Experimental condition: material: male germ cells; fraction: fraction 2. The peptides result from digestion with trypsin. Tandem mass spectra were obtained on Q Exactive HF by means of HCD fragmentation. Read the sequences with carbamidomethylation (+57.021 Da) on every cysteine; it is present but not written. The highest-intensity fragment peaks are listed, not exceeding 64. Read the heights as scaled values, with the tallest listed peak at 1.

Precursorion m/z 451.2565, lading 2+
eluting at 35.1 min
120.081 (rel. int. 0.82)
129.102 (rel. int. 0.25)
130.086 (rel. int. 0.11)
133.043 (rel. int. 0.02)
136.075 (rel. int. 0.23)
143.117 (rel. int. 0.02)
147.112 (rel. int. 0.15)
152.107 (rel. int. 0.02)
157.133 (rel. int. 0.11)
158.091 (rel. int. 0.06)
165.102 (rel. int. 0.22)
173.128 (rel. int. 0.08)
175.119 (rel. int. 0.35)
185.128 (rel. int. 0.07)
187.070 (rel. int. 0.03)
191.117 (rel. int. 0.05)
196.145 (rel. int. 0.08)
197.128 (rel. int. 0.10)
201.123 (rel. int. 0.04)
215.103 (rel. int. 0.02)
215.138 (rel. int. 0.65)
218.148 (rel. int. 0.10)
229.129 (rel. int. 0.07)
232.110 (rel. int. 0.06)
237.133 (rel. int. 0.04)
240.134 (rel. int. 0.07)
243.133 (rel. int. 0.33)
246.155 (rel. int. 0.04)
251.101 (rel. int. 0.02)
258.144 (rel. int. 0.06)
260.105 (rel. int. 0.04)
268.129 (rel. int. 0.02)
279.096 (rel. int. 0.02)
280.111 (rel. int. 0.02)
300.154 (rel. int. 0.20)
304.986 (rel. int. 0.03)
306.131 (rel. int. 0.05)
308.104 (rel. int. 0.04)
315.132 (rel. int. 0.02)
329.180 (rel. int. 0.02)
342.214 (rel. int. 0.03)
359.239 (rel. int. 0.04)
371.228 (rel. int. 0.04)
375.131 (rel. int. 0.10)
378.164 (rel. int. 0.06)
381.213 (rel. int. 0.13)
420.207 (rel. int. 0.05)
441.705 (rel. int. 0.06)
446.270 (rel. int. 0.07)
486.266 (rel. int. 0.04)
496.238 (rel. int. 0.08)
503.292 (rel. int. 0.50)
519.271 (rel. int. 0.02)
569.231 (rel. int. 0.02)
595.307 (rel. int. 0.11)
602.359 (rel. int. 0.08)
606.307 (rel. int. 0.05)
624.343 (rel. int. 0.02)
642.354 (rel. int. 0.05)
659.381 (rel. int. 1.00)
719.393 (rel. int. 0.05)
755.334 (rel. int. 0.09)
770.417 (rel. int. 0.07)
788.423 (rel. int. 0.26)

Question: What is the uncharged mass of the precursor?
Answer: Multiplying (m/z − 1.00728) by 2 gives a neutral mass of 900.498 Da.

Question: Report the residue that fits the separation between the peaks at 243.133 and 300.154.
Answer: The spacing of 57.021 matches glycine (G), whose residue mass is 57.021.

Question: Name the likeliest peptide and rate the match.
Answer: LEGVGSLAR, 0.99

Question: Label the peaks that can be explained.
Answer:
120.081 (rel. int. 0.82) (none)
129.102 (rel. int. 0.25) (none)
130.086 (rel. int. 0.11) (none)
133.043 (rel. int. 0.02) (none)
136.075 (rel. int. 0.23) (none)
143.117 (rel. int. 0.02) (none)
147.112 (rel. int. 0.15) (none)
152.107 (rel. int. 0.02) (none)
157.133 (rel. int. 0.11) (int(LA-CO))
158.091 (rel. int. 0.06) (y1-NH3)
165.102 (rel. int. 0.22) (none)
173.128 (rel. int. 0.08) (int(SL-CO))
175.119 (rel. int. 0.35) (y1)
185.128 (rel. int. 0.07) (int(LA))
187.070 (rel. int. 0.03) (int(EG))
191.117 (rel. int. 0.05) (none)
196.145 (rel. int. 0.08) (none)
197.128 (rel. int. 0.10) (none)
201.123 (rel. int. 0.04) (int(SL))
215.103 (rel. int. 0.02) (none)
215.138 (rel. int. 0.65) (a2)
218.148 (rel. int. 0.10) (none)
229.129 (rel. int. 0.07) (y2-NH3)
232.110 (rel. int. 0.06) (none)
237.133 (rel. int. 0.04) (none)
240.134 (rel. int. 0.07) (int(GSL-H2O))
243.133 (rel. int. 0.33) (b2)
246.155 (rel. int. 0.04) (y2)
251.101 (rel. int. 0.02) (none)
258.144 (rel. int. 0.06) (int(GSL))
260.105 (rel. int. 0.04) (none)
268.129 (rel. int. 0.02) (none)
279.096 (rel. int. 0.02) (none)
280.111 (rel. int. 0.02) (none)
300.154 (rel. int. 0.20) (b3)
304.986 (rel. int. 0.03) (none)
306.131 (rel. int. 0.05) (none)
308.104 (rel. int. 0.04) (none)
315.132 (rel. int. 0.02) (none)
329.180 (rel. int. 0.02) (int(GSLA))
342.214 (rel. int. 0.03) (y3-NH3)
359.239 (rel. int. 0.04) (y3)
371.228 (rel. int. 0.04) (none)
375.131 (rel. int. 0.10) (none)
378.164 (rel. int. 0.06) (none)
381.213 (rel. int. 0.13) (b4-H2O)
420.207 (rel. int. 0.05) (none)
441.705 (rel. int. 0.06) (none)
446.270 (rel. int. 0.07) (y4)
486.266 (rel. int. 0.04) (y5-NH3)
496.238 (rel. int. 0.08) (none)
503.292 (rel. int. 0.50) (y5)
519.271 (rel. int. 0.02) (none)
569.231 (rel. int. 0.02) (none)
595.307 (rel. int. 0.11) (none)
602.359 (rel. int. 0.08) (y6)
606.307 (rel. int. 0.05) (none)
624.343 (rel. int. 0.02) (none)
642.354 (rel. int. 0.05) (y7-NH3)
659.381 (rel. int. 1.00) (y7)
719.393 (rel. int. 0.05) (none)
755.334 (rel. int. 0.09) (none)
770.417 (rel. int. 0.07) (y8-H2O)
788.423 (rel. int. 0.26) (y8)

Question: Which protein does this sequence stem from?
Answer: Zinc finger protein 217 (Zfp217, Q3U0X6), residues 646 to 654.

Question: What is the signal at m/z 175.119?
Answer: What appears at m/z 175.119 is y1, namely the last residue (R), charge 1+.

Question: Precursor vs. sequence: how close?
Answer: That is an error of -4.9 ppm, since the calculated m/z is 451.2587.

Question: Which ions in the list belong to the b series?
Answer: b2 and b3.